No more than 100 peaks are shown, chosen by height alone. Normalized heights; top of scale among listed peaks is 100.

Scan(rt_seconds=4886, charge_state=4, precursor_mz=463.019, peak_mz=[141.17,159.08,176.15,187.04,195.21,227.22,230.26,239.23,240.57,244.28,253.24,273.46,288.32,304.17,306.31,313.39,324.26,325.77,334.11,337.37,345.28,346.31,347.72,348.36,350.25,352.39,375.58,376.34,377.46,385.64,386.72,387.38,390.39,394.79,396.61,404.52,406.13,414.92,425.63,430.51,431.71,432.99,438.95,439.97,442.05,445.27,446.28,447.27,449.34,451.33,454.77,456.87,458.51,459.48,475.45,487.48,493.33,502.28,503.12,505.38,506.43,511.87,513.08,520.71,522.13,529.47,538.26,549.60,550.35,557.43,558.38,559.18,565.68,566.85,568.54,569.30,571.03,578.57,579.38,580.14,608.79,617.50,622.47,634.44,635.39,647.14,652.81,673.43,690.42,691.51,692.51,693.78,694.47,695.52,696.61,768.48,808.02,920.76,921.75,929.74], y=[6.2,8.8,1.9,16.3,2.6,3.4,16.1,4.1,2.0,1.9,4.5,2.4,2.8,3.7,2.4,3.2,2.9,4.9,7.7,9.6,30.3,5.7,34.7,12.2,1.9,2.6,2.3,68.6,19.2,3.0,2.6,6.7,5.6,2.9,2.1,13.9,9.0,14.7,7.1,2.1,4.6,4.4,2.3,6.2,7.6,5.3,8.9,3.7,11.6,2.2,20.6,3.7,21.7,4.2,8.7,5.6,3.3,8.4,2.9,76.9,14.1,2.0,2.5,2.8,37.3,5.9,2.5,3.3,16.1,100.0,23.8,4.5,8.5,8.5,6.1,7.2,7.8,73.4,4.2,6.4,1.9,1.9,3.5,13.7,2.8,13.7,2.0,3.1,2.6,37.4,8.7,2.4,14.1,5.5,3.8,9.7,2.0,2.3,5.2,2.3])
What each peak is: 376.34 y1 +K[+229.1629], 505.38 y2 +E, 634.44 y3 +E, 691.51 y4 +G, 414.92 y5^2+ +H, 522.13 y7^2+ +IT, 578.57 y8^2+ +I, 647.14 y9^2+ +H, 345.28 b1 +[+229.1629]-N[+0.9840], 557.43 b3 +LV, 694.47 b4 +H, 347.72 b4^2+, 404.52 b5^2+ +I, 449.34 b10^3+, 529.47 a3, 377.46 y1 13C, 506.43 y2 13C, 558.38 b3 13C, 635.39 y3 13C, 692.51 y4 13C, 695.52 b4 13C
Proposed peptide: [+229.1629]-N[+0.9840]LVHIITHGEEK[+229.1629], 0.98
Mods: a TMT 6/10/11-plex tag on the N-terminus, deamidation on N1 and a TMT 6/10/11-plex tag on K12
Calculated monoisotopic mass: 1848.0511 Da
Intensity explained: 59%
Backbone bonds with an ion: 9 of 11
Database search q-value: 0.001
Protein match: Myosin regulatory light chain 2, ventricular/cardiac muscle isoform (Myl2, P51667)
Position in protein: 154-165
Order not fixed by the main ion series: L2-V3, I6-T7

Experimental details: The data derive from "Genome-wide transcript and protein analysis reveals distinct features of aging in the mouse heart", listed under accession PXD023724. Sample organism: Mus musculus. Sample conditions: strain: Diversity Outbred; material: heart; mixed in run: 10 mice of ages 6, 12 and 18 months, both sexes. The proteins were cleaved with trypsin. Setup: Orbitrap Fusion, CID. MS2 resolution: low (0.5 m/z tolerance).